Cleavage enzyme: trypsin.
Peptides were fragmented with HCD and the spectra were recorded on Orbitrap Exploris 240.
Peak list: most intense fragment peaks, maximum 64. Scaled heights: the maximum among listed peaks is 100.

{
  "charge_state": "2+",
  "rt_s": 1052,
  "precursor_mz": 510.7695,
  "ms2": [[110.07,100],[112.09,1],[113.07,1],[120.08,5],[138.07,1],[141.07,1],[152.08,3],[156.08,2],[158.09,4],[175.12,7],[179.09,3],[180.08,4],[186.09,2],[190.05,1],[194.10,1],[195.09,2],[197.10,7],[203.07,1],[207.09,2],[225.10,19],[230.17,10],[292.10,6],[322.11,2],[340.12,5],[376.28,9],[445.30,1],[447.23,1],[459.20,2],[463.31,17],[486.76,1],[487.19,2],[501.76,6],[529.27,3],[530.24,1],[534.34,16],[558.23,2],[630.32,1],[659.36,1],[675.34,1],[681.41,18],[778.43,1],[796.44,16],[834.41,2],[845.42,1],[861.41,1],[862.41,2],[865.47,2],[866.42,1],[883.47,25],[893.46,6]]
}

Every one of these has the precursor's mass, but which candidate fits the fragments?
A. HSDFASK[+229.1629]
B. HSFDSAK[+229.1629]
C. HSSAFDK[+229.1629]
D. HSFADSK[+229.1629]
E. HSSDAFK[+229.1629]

Chosen: A (HSDFASK[+229.1629]). The matched b and y ions number 10 for A, 6 for B, 5 for C, 6 for D and 4 for E.

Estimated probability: 99%
Peak labels: 110.07: H immonium, 120.08: F immonium, 197.10: a2, 203.07: internal-SD, 207.09: b2-18, 225.10: b2, 230.17: tag ion, 322.11: b3-18, 340.12: b3, 376.28: y1, 445.30: y2-18, 459.20: a4, 463.31: y2, 487.19: b4, 501.76: p-18^2, 530.24: a5, 534.34: y3, 558.23: b5, 681.41: y4, 778.43: y5-18, 796.44: y5, 883.47: y6